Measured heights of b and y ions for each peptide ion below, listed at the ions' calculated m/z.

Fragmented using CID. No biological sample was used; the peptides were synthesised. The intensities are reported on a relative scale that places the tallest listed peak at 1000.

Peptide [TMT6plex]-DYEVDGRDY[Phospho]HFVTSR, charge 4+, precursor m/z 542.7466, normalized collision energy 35
175.12   20 <y(1)>
262.15   20 <y(2)>
305.17   20 <y(5) 2+>
330.48   20 <y(7) 3+>
345.20   30 <b(1)>
363.20   190 <y(3)>
373.70   20 <y(6) 2+>
420.86   20 <y(9) 3+>
439.86   1000 <y(10) 3+>
462.27   260 <y(4)>
478.21   60 <y(11) 3+>
495.22   490 <y(7) 2+>
508.26   90 <b(2)>
511.23   240 <y(12) 3+>
520.55   450 <b(10) 3+>
532.76   40 <b(7) 2+>
552.73   20 <y(8) 2+>
554.24   30 <y(13) 3+>
569.57   140 <b(11) 3+>
590.28   710 <b(8) 2+>
602.60   60 <b(12) 3+>
608.60   20 <y(14) 3+>
609.34   190 <y(5)>
630.78   30 <y(9) 2+>
636.28   20 <b(13) 3+>
637.30   120 <b(3)>
659.29   30 <y(10) 2+>
665.29   20 <b(14) 3+>
711.79   70 <b(9) 2+>
716.80   30 <y(11) 2+>
736.37   50 <b(4)>
766.34   80 <y(12) 2+>
780.32   340 <b(10) 2+>
851.40   300 <b(5)>
853.86   50 <b(11) 2+>
912.39   30 <y(14) 2+>

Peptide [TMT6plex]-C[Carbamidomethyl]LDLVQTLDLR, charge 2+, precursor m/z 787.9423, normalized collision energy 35
288.20   678 <y(2)>
390.20   100 <b(1)>
403.23   22 <y(3)>
503.28   67 <b(2)>
516.31   22 <y(4)>
617.36   122 <y(5)>
618.31   667 <b(3)>
731.40   167 <b(4)>
745.42   278 <y(6)>
830.46   233 <b(5)>
844.49   89 <y(7)>
957.57   489 <y(8)>
958.52   300 <b(6)>
1059.57   56 <b(7)>
1072.60   100 <y(9)>
1172.65   44 <b(8)>
1185.68   111 <y(10)>
1287.68   1000 <b(9)>
1400.77   100 <b(10)>

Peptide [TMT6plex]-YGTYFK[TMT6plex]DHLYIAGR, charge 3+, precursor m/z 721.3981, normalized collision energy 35
303.18   10 <y(3)>
393.23   30 <b(1)>
416.26   20 <y(4)>
450.26   20 <b(2)>
551.30   20 <b(3)>
579.32   60 <y(5)>
609.85   80 <b(6) 2+>
651.38   20 <y(9) 2+>
667.36   1000 <b(7) 2+>
692.41   130 <y(6)>
714.37   20 <b(4)>
735.89   80 <b(8) 2+>
792.43   110 <b(9) 2+>
806.45   40 <y(11) 2+>
829.47   470 <y(7)>
856.97   20 <y(12) 2+>
861.43   20 <b(5)>
873.97   120 <b(10) 2+>
885.48   130 <y(13) 2+>
930.51   50 <b(11) 2+>
944.49   40 <y(8)>
966.03   30 <b(12) 2+>
994.54   150 <b(13) 2+>

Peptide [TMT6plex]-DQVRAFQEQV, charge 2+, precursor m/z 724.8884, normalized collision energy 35
345.20   200 <b(1)>
400.23   10 <b(5) 2+>
473.26   130 <b(2)>
537.80   120 <b(7) 2+>
572.32   80 <b(3)>
602.32   680 <b(8) 2+>
666.35   1000 <b(9) 2+>
728.43   20 <b(4)>
799.46   30 <b(5)>
877.45   80 <y(7)>
946.53   70 <b(6)>
976.52   80 <y(8)>
1074.59   80 <b(7)>
1104.58   290 <y(9)>
1203.63   90 <b(8)>

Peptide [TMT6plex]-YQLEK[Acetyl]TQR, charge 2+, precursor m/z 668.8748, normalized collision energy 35
303.18   50 <y(2)>
352.19   30 <y(5) 2+>
393.23   410 <b(1)>
404.23   80 <y(3)>
467.27   30 <b(5) 2+>
517.79   90 <b(6) 2+>
521.29   460 <b(2)>
574.33   780 <y(4)>
581.82   10 <b(7) 2+>
634.38   400 <b(3)>
703.37   230 <y(5)>
763.42   1000 <b(4)>
816.46   360 <y(6)>
933.52   510 <b(5)>
944.52   530 <y(7)>
1034.57   260 <b(6)>
1162.63   240 <b(7)>

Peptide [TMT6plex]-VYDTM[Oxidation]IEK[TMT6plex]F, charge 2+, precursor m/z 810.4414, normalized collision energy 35
329.24   200 <b(1)>
492.30   110 <b(2)>
523.34   250 <y(2)>
607.33   1000 <b(3)>
652.39   120 <y(3)>
708.38   80 <b(4)>
727.90   200 <b(8) 2+>
765.47   90 <y(4)>
855.41   40 <b(5)>
912.51   30 <y(5)>
968.50   50 <b(6)>
1013.55   420 <y(6)>
1097.54   130 <b(7)>
1128.58   70 <y(7)>
1291.64   160 <y(8)>

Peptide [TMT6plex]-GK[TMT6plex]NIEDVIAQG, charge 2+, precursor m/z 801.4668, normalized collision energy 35
287.19   20 <b(1)>
500.81   50 <b(5) 2+>
558.33   840 <b(6) 2+>
607.86   730 <b(7) 2+>
644.45   10 <b(2)>
664.40   1000 <b(8) 2+>
699.92   980 <b(9) 2+>
758.49   10 <b(3)>
763.95   880 <b(10) 2+>
871.58   30 <b(4)>
1000.62   20 <b(5)>
1115.65   30 <b(6)>
1214.71   50 <b(7)>
1327.80   50 <b(8)>
1398.84   40 <b(9)>

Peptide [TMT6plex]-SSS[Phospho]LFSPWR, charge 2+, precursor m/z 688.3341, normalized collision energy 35
273.15   70 <y(4) 2+>
317.20   70 <b(1)>
346.68   30 <y(5) 2+>
361.20   40 <y(2)>
404.23   60 <b(2)>
458.25   1000 <y(3)>
486.72   90 <y(7) 2+>
530.24   40 <y(8) 2+>
545.28   870 <y(4)>
571.23   50 <b(3)>
692.35   40 <y(5)>
805.44   760 <y(6)>
831.39   600 <b(5)>
918.42   80 <b(6)>
972.43   30 <y(7)>
1015.47   20 <b(7)>
1059.47   20 <y(8)>
1201.55   40 <b(8)>

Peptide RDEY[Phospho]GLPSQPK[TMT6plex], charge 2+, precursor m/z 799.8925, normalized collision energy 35
272.14   130 <b(2)>
376.28   240 <y(1)>
393.24   20 <y(5) 2+>
401.18   80 <b(3)>
456.19   10 <b(7) 2+>
473.33   1000 <y(2)>
599.81   70 <y(8) 2+>
601.39   90 <y(3)>
612.26   60 <b(10) 2+>
644.21   60 <b(4)>
664.33   30 <y(9) 2+>
688.42   70 <y(4)>
701.23   130 <b(5)>
721.84   100 <y(10) 2+>
785.47   810 <y(5)>
814.31   580 <b(6)>
898.56   50 <y(6)>
911.37   40 <b(7)>
955.58   80 <y(7)>
998.40   50 <b(8)>
1126.46   370 <b(9)>
1198.61   70 <y(8)>
1223.51   50 <b(10)>
1327.65   50 <y(9)>
1442.68   140 <y(10)>

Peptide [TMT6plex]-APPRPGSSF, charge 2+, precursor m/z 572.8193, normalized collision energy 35
253.12   20 <y(2)>
301.21   430 <b(1)>
326.21   80 <b(4) 2+>
398.26   30 <b(2)>
403.25   10 <b(6) 2+>
422.72   50 <y(8) 2+>
446.76   40 <b(7) 2+>
490.28   120 <b(8) 2+>
494.22   240 <y(5)>
495.31   50 <b(3)>
650.33   30 <y(6)>
651.41   70 <b(4)>
747.38   60 <y(7)>
748.47   20 <b(5)>
844.43   1000 <y(8)>

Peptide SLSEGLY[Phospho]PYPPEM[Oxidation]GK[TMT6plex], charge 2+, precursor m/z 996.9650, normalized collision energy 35
376.28   70 <y(1)>
433.30   30 <y(2)>
474.22   20 <b(5)>
533.78   10 <y(7) 2+>
580.33   40 <y(3)>
582.30   40 <y(8) 2+>
587.30   30 <b(6)>
703.82   120 <y(9) 2+>
709.38   10 <y(4)>
760.36   30 <y(10) 2+>
788.87   110 <y(11) 2+>
806.43   50 <y(5)>
830.33   250 <b(7)>
853.39   60 <y(12) 2+>
896.91   120 <y(13) 2+>
903.48   860 <y(6)>
927.39   10 <b(8)>
953.45   50 <y(14) 2+>
1066.54   30 <y(7)>
1090.45   380 <b(9)>
1163.60   1000 <y(8)>
1187.50   30 <b(10)>
1406.63   130 <y(9)>
1413.60   20 <b(12)>
1519.71   10 <y(10)>
1560.63   20 <b(13)>
1617.65   20 <b(14)>

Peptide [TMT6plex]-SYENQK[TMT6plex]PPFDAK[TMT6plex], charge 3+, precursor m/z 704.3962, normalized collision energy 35
317.20   20 <b(1)>
376.28   60 <y(1)>
403.73   30 <y(5) 2+>
447.31   520 <y(2)>
452.26   210 <y(6) 2+>
480.27   20 <b(2)>
562.34   90 <y(3)>
604.84   1000 <b(6) 2+>
609.31   100 <b(3)>
630.89   100 <y(7) 2+>
653.36   100 <b(7) 2+>
694.92   90 <y(8) 2+>
709.41   30 <y(4)>
723.35   50 <b(4)>
751.94   130 <y(9) 2+>
775.42   80 <b(9) 2+>
806.46   150 <y(5)>
816.46   40 <y(10) 2+>
832.94   670 <b(10) 2+>
851.41   70 <b(5)>
868.46   140 <b(11) 2+>
897.99   80 <y(11) 2+>
903.51   690 <y(6)>
1208.67   130 <b(6)>